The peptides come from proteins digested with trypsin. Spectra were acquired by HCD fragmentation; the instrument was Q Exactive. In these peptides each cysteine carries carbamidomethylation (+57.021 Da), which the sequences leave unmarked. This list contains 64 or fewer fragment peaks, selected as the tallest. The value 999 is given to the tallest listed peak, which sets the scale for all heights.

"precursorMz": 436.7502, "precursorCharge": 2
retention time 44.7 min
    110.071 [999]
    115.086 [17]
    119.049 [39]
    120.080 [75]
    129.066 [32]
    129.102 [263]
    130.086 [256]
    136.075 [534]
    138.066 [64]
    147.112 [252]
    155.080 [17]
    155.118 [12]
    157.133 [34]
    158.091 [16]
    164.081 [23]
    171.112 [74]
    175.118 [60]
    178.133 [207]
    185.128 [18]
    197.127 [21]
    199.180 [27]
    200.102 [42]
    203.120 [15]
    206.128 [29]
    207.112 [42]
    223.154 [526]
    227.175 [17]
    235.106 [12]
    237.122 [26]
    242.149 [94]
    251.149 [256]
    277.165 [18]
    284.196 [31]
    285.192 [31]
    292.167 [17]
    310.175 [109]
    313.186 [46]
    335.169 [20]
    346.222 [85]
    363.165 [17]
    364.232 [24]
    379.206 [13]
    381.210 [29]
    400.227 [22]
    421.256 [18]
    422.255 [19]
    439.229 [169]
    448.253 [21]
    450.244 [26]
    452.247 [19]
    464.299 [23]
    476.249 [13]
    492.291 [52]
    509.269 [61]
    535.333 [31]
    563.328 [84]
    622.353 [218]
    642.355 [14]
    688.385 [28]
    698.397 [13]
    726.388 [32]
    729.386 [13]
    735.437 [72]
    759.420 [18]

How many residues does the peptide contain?
It contains 8 residues.

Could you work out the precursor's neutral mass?
Mass (neutral) 871.486 Da, computed as (m/z − 1.00728) × 2.

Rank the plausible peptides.
HILGAAYK
Reliability: very strong, 99%

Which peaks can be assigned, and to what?
110.07 imm H | 129.07 int GA | 129.10 y1-H2O | 130.09 y1-NH3 | 136.08 imm Y | 147.11 y1 | 171.11 int LG | 199.18 int IL-CO | 200.10 int GAA | 207.11 int AY-CO | 223.15 a2 | 227.18 int IL | 235.11 int AY | 242.15 int LGA | 251.15 b2 | 284.20 int ILG | 292.17 y2-H2O | 310.18 y2 | 313.19 int LGAA | 346.22 b3-H2O | 363.17 int GAAY | 364.23 b3 | 381.21 y3 | 421.26 b4 | 452.25 y4 | 464.30 a5 | 492.29 b5 | 509.27 y5 | 535.33 a6 | 563.33 b6 | 622.35 y6 | 698.40 a7 | 726.39 b7 | 735.44 y7

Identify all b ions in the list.
b2, b3, b4, b5, b6 and b7.

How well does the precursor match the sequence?
That is an error of -6.6 ppm, since the calculated m/z is 436.7531.

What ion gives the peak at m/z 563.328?
The signal at m/z 563.328 is annotated b6: the first 6 residues (HILGAA), charge 1+.